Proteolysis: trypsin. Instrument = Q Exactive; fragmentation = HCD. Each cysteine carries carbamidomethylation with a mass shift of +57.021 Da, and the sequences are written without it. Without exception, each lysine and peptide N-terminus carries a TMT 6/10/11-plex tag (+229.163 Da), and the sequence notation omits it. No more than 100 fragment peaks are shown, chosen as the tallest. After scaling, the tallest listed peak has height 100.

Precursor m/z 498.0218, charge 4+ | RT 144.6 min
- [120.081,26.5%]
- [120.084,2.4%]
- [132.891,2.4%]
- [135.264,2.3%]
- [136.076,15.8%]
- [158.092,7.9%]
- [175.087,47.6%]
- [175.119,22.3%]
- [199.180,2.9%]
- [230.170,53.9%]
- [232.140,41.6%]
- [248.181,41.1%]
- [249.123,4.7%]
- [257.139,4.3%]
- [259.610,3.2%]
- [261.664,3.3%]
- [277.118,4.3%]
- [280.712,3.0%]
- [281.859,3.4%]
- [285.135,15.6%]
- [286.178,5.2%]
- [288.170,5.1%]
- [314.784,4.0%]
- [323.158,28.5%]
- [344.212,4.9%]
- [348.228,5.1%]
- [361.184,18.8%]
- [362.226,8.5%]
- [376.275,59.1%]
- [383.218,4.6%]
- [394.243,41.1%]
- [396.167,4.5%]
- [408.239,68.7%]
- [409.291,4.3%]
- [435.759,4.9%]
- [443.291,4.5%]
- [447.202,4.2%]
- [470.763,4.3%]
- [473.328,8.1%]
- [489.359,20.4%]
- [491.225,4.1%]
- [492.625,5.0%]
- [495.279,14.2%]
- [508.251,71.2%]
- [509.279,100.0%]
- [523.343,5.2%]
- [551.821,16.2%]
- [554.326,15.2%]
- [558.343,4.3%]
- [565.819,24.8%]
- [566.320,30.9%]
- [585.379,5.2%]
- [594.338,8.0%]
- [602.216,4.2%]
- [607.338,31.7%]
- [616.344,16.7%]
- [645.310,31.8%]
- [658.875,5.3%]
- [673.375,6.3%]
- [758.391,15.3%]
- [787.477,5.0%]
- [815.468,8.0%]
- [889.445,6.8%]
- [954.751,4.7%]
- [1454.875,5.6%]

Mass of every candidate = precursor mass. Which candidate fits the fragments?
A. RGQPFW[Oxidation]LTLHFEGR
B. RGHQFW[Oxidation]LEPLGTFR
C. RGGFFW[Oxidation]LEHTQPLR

A
Matched b and y fragment ions: 14 for A, 2 for B and 2 for C.

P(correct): 0.90
Matched peaks:
- 120.081: imm(F)
- 158.092: y1-NH3+
- 175.119: y1+
- 230.170: whole tag
- 232.140: y2+
- 249.123: internal-FE-CO
- 257.139: internal-HF-CO
- 277.118: internal-FE
- 285.135: internal-HF
- 286.178: b3++
- 323.158: y5++
- 361.184: y3+
- 408.239: b5++
- 443.291: b2+
- 447.202: internal-PFW[Oxidation]
- 491.225: y4-NH3+
- 508.251: y4+
- 509.279: b6++
- 554.326: b3-NH3+
- 565.819: b7++
- 566.320: b7++ M+1
- 607.338: b8-H2O++
- 616.344: b8++
- 645.310: y5+
- 758.391: y6+
- 787.477: a5+
- 815.468: b5+